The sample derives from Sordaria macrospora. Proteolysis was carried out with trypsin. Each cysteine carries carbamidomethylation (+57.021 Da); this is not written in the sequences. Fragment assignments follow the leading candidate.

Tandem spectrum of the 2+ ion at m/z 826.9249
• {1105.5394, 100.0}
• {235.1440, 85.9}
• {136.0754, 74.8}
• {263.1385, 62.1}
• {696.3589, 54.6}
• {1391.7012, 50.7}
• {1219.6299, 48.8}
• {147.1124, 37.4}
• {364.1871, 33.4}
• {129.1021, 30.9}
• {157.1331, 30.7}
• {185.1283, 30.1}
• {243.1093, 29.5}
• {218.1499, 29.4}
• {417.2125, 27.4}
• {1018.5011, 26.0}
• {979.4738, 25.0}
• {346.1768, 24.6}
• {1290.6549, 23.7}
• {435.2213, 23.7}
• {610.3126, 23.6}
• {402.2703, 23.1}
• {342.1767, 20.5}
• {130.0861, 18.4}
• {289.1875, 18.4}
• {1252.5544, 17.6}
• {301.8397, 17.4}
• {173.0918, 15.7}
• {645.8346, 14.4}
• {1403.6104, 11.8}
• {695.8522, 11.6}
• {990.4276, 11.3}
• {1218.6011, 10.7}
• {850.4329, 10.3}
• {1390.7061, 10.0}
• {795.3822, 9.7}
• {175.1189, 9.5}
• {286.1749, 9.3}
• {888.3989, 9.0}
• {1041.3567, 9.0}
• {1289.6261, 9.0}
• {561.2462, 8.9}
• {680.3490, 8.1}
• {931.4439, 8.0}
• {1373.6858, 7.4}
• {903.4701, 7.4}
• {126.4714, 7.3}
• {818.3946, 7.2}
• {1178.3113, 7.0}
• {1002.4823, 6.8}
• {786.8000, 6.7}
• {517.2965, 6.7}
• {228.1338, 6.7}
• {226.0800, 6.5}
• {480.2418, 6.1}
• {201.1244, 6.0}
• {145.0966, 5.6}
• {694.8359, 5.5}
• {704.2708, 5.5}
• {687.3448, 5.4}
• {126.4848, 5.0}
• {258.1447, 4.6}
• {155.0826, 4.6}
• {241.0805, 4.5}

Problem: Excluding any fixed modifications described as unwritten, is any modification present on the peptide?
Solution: No reportable modification.

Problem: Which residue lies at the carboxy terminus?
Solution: Lysine, written K.

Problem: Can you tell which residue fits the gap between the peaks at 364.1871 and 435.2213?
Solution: Subtraction gives 71.0342, which matches the residue mass of alanine (A) (71.0371).

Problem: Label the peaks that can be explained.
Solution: 1105.5394 (y10), 235.1440 (a2), 136.0754 (imm Y), 263.1385 (b2), 147.1124 (y1), 364.1871 (b3), 129.1021 (y1-H2O), 157.1331 (AL-CO internal), 185.1283 (AL internal), 218.1499 (y2), 417.2125 (b4-H2O), 1018.5011 (y9), 346.1768 (b3-H2O), 435.2213 (b4), 402.2703 (y4), 130.0861 (y1-NH3), 289.1875 (y3), 173.0918 (TA internal), 695.8522 (y13(2+)), 990.4276 (b9-H2O), 1218.6011 (y11), 1390.7061 (y13), 286.1749 (TAL internal), 1373.6858 (y13-NH3), 903.4701 (y8), 818.3946 (prec-NH3(2+)), 517.2965 (y5), 201.1244 (y2-NH3), 145.0966 (TA-CO internal), 687.3448 (y13-NH3(2+)), 258.1447 (EK internal), 155.0826 (TA-H2O internal)

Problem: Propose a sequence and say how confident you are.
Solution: YVTALSDEEKDIAAK [very high, 99%]

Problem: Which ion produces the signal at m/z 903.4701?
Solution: That's y8 at m/z 903.4701, in other words the last 8 residues (EEKDIAAK), charge 1+.

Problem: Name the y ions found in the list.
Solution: y1, y2, y3, y4, y5, y8, y9, y10, y11 and y13.

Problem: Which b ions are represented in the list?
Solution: b2, b3 and b4.

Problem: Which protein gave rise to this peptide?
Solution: Inositol hexakisphosphate and diphosphoinositol-pentakisphosphate kinase (SMACR_07378, A0A8S8ZM47), residues 753 to 767.